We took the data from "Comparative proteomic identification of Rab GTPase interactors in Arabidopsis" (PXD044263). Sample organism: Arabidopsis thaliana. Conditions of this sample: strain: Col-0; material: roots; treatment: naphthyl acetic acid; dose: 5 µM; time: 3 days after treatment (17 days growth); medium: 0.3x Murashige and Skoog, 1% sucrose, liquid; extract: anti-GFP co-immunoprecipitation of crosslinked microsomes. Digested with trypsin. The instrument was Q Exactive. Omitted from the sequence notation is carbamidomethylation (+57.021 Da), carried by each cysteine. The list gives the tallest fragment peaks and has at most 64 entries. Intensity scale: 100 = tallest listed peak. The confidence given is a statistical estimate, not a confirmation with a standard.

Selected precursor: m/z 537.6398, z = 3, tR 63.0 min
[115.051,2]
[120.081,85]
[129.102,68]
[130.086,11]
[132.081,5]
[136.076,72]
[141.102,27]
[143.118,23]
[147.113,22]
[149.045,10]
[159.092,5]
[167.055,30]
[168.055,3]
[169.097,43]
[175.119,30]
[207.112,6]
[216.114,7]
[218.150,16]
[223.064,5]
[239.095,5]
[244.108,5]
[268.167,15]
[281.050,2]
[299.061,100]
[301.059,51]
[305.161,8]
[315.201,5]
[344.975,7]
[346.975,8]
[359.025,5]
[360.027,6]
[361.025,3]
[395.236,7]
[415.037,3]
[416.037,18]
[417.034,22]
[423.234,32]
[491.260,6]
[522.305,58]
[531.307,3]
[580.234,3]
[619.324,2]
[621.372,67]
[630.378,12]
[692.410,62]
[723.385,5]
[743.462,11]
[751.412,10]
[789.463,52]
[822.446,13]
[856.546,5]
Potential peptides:
- VKGVFYGAPAVVTFR, probability 99%
Molecular formula: C78H119N19O18
Precursor mass error: -0.3 ppm
Matched intensity: 54%
Bonds covered: 7 of 14
Order not fixed by the main ion series: V1-G7, T13-F14
Identified fragments: imm F = 120.081, imm Y = 136.076, AP-28 internal = 141.102, AP internal = 169.097, y1 = 175.119, b3-17 = 268.167, y2-17 = 305.161, y7(2+) = 395.236, y3 = 423.234, y4 = 522.305, y5 = 621.372, y6 = 692.410, b7 = 751.412, y7 = 789.463, b8 = 822.446